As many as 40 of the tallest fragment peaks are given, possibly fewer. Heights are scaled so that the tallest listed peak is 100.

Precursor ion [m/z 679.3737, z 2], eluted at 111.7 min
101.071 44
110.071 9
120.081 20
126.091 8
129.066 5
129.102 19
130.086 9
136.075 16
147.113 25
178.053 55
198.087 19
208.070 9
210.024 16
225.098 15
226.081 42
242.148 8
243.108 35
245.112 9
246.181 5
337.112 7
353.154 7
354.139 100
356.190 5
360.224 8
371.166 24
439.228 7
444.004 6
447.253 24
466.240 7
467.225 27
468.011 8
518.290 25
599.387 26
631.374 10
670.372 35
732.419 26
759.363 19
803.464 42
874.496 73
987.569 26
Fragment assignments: 147.113 = y1 +K | 246.181 = y2 +V | 360.224 = y3 +N | 447.253 = y4 +S | 518.290 = y5 +A | 631.374 = y6 +L | 732.419 = y7 +T | 803.464 = y8 +A | 874.496 = y9 +A | 987.569 = y10 +L | 243.108 = b2 +QN | 371.166 = b3 +Q | 129.102 = y1-H2O | 130.086 = y1-NH3 | 225.098 = b2-H2O | 226.081 = b2-NH3 | 353.154 = b3-H2O | 354.139 = b3-NH3 | 466.240 = b4-H2O | 467.225 = b4-NH3 | 101.071 = a1 | 670.372 = p-H2O++ | 242.148 = int QL | 356.190 = int NQL
Assignment: QNQLAATLASNVK, probability 99%
Modifications: none | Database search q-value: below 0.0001 | Protein: Nebulette (NEBL, O76041) | Location: 256-268 | Protein's organism: Homo sapiens | Stretches of unproven order: Q1-N2

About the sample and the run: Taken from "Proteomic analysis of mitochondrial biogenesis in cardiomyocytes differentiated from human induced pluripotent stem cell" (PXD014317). Species in the dataset: Homo sapiens and Mus musculus. Conditions of this sample: material: iPSC-derived cardiomyocytes; time: day 105 of differentiation; extract: mitochondria-enriched protein extract. Proteolysis was carried out with trypsin. Spectrometer: Q Exactive.